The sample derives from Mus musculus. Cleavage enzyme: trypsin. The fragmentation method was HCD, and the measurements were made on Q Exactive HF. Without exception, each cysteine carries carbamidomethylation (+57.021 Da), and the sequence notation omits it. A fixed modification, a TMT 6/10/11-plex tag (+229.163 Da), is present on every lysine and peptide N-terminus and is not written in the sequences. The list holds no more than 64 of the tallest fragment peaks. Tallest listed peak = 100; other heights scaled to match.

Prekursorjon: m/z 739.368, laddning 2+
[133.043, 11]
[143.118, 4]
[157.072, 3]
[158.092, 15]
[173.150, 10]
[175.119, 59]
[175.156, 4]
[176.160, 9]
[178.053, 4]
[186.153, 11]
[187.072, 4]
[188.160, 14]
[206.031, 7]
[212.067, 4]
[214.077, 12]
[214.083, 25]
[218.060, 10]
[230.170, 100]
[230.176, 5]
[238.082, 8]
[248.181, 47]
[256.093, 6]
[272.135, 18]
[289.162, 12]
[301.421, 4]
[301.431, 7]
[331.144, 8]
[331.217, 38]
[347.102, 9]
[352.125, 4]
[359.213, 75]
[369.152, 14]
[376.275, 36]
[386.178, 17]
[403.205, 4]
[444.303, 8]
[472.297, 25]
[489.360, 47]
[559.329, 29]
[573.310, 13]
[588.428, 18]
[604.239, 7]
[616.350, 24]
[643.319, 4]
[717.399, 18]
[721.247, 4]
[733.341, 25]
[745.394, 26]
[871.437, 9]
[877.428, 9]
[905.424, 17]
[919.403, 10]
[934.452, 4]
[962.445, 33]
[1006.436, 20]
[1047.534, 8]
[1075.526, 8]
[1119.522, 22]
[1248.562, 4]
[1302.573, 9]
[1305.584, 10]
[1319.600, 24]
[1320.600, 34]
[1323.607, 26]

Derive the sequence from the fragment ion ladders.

With m/z 739.368 and charge 2+, the precursor has a neutral mass of 1476.721 Da.

Start at 19.018 (water plus a proton) and follow the y series from the C-terminus:
y1 175.119: +156.101 = R
y2 289.162: +114.043 = N
y3 403.205: +114.043 = N
y5 573.310: +170.105 = a gap consistent with A + V, or G + L/I
y6 733.341: +160.031 = C(+57.02)
y 919.403: +186.062 = a gap consistent with W, or A + D, or E + G
y 1006.436: +87.033 = S
y 1119.522: +113.086 = L/I
Step from the final y ion to the whole peptide (MH+): 358.21 = E with the terminal +229.16

b ladder (N-terminus first), start = proton (1.007):
b1 359.213: +358.206 = E with the terminal +229.16
b2 472.297: +113.084 = L/I
b3 559.329: +87.032 = S
b4 616.350: +57.021 = G
b5 745.394: +129.044 = E
b6 905.424: +160.030 = C(+57.02)
b7 962.445: +57.021 = G
b8 1075.526: +113.081 = L/I
Difference between MH+ less water and the last b ion: 384.19 = an unresolved gap

Match = ELSGECGLNNR, mass (calc.) = 1476.719 Da. The mass differences alone cannot distinguish L from I.

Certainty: 99%
Peak identities:
| m/z | ion |
|---|---|
| 133.04 | imm C(cam) |
| 158.09 | y1-NH3 |
| 175.12 | y1 |
| 187.07 | internal-GE |
| 218.06 | internal-CG |
| 230.17 | cleaved tag |
| 272.14 | y2-NH3 |
| 289.16 | y2 |
| 331.14 | internal-CGL |
| 331.22 | a1 |
| 347.10 | internal-GEC |
| 359.21 | b1 |
| 386.18 | y3-NH3 |
| 403.21 | y3 |
| 444.30 | a2 |
| 472.30 | b2 |
| 559.33 | b3 |
| 573.31 | y5 |
| 616.35 | b4 |
| 717.40 | a5 |
| 733.34 | y6 |
| 745.39 | b5 |
| 877.43 | a6 |
| 905.42 | b6 |
| 919.40 | y8 |
| 934.45 | a7 |
| 962.45 | b7 |
| 1006.44 | y9 |
| 1047.53 | a8 |
| 1075.53 | b8 |
| 1119.52 | y10 |